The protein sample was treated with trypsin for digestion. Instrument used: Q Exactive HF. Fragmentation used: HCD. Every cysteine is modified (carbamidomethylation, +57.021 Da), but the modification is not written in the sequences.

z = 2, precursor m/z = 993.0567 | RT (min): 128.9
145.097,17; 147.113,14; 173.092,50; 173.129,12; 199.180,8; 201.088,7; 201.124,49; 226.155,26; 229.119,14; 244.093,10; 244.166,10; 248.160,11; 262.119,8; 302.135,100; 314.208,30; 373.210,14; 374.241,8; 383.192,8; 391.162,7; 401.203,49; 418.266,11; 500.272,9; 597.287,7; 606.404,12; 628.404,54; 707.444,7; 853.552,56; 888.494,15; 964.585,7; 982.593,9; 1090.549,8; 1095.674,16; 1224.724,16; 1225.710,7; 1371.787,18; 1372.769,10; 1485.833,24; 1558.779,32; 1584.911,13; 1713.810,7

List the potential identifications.
#1 TAEVVNFELEPKPIGLTK (confident)

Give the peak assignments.
145.097 [a2]; 147.113 [y1]; 173.092 [b2]; 201.088 [int(AE)]; 201.124 [int(EV-CO)]; 226.155 [int(PK)]; 229.119 [int(EV)]; 248.160 [y2]; 262.119 [int(NF)]; 302.135 [b3]; 373.210 [a4]; 383.192 [b4-H2O]; 391.162 [int(NFE)]; 401.203 [b4]; 418.266 [y4]; 500.272 [b5]; 597.287 [b6-NH3]; 628.404 [y6]; 853.552 [y8]; 964.585 [y9-H2O]; 982.593 [y9]; 1095.674 [y10]; 1224.724 [y11]; 1371.787 [y12]; 1485.833 [y13]; 1584.911 [y14]

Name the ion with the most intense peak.
m/z 302.135: b3, the first 3 residues (TAE), charge 1+.

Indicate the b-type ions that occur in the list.
b2, b3, b4 and b5.